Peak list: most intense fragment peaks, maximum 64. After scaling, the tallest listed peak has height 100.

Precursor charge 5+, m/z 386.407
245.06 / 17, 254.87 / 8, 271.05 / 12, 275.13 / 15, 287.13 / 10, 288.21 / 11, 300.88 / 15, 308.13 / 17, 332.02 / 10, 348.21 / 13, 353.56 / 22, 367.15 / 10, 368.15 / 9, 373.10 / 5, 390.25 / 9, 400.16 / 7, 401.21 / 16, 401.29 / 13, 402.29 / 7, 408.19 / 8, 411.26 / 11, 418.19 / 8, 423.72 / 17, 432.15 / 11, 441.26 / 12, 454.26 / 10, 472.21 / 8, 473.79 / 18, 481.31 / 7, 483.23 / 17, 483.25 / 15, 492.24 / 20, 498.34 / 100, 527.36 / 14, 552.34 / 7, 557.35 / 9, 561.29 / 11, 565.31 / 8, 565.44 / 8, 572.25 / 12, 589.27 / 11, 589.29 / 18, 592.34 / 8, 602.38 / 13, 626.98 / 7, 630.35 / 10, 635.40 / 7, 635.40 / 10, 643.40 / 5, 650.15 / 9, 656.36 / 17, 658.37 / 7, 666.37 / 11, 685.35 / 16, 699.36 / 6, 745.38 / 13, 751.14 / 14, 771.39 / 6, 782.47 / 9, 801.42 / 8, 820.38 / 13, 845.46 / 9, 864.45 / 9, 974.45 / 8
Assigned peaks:
- 288.21: y2 +LR
- 401.29: y3 +L
- 498.34: y4 +P
- 635.40: y5 +H
- 782.47: y6 +F
- 275.13: b2 +HH
- 589.29: b5 +QSV
- 492.24: b9^2
- 481.31: y4-NH3
- 472.21: b4-H2O
- 572.25: b5-NH3
- 685.35: b6-NH3
- 483.23: b9-H2O^2
- 561.29: a5
- 308.13: int. SGY
Assignment: HHQSVLHSGYFHPLLR [99%]
Chemical formula: C89H130N28O21; Theoretical neutral mass: 1926.9965 Da; Intensity explained: 35%; Backbone bonds with an ion: 8 of 15; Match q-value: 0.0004; Source protein: Delta-aminolevulinic acid dehydratase (Alad, P10518); Residues: 2-17; Protein's organism: Mus musculus; Observed mass: 1926.999 Da; Residues whose order the peaks leave open: Q3-V5, L6-G9, L15-R16

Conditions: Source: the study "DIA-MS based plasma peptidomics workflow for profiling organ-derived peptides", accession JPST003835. The material is from Mus musculus. The analysis was done without digesting the sample with a protease. Acquisition was done on timsTOF HT.